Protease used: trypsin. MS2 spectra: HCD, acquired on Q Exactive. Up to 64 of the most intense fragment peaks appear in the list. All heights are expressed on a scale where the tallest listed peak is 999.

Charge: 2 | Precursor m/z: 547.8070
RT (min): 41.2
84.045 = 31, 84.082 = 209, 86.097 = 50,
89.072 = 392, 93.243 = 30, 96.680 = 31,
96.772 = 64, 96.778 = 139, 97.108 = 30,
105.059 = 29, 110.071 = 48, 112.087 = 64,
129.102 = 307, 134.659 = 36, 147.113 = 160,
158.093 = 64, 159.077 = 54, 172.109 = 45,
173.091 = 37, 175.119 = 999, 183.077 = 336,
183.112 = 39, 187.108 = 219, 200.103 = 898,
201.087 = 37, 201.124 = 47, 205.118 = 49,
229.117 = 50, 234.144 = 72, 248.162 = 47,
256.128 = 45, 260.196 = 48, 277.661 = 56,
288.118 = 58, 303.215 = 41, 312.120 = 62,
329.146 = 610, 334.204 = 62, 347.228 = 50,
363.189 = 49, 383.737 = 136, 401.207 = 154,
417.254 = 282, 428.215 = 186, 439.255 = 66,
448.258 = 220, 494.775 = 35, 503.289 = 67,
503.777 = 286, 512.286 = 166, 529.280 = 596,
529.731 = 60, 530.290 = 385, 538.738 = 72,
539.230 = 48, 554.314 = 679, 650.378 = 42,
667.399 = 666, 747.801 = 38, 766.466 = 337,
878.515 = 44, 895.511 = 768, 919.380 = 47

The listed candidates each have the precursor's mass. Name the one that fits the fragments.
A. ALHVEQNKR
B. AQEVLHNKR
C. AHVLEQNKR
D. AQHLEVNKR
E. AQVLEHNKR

AQEVLHNKR, listed as B.

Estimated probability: 99%
Identified fragments:
imm(E-H2O)	84.045
imm(K-NH3)	84.082
imm(L/I)	86.097
imm(H)	110.071
imm(R-NH3)	112.087
y1-NH3	158.093
a2	172.109
y1	175.119
b2-NH3	183.077
b2	200.103
int(EV-CO)	201.124
int(EV)	229.117
y4++	277.661
y2	303.215
b3-NH3	312.120
b3	329.146
y5++	334.204
y6++	383.737
y3	417.254
b4	428.215
y7-H2O++	439.255
y7++	448.258
y8-H2O++	503.289
y8-NH3++	503.777
y8++	512.286
y4	554.314
y5-NH3	650.378
y5	667.399
y6	766.466
y7	895.511